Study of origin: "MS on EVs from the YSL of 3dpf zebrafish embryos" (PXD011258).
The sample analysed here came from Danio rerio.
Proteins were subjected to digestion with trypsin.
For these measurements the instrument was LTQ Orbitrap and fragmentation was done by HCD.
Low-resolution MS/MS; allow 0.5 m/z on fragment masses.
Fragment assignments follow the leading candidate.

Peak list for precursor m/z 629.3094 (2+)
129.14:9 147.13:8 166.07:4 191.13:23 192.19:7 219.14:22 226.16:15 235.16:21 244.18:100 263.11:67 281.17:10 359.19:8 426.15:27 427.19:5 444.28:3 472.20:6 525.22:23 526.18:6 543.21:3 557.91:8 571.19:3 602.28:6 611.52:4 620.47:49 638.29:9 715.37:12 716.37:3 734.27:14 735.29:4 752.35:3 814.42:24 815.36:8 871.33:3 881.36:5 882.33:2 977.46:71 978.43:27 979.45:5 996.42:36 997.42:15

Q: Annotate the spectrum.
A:
147.13  y1
244.18  y2
359.19  y3
602.28  y5
715.37  y6
814.42  y7
977.46  y8
557.91  y9²⁺
281.17  b2
444.28  b3
543.21  b4
129.14  y1-H2O
226.16  y2-H2O
263.11  b2-H2O
426.15  b3-H2O
525.22  b4-H2O
638.29  b5-H2O
752.35  b6-H2O
881.36  b7-H2O
996.42  b8-H2O
620.47  precursor-H2O²⁺
526.18  b4-H2O+i
716.37  y6+i
815.36  y7+i
978.43  y8+i

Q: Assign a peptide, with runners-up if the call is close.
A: [Acetyl]-THYVINEDPK
Confidence: good
Next best: none close

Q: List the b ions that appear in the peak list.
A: b2, b3 and b4.

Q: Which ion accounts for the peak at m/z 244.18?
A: You are looking at y2 at m/z 244.18, which corresponds to the last 2 residues (PK), charge 1+.

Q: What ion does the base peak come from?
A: The ion at m/z 244.18 is y2, corresponding to the last 2 residues (PK), charge 1+.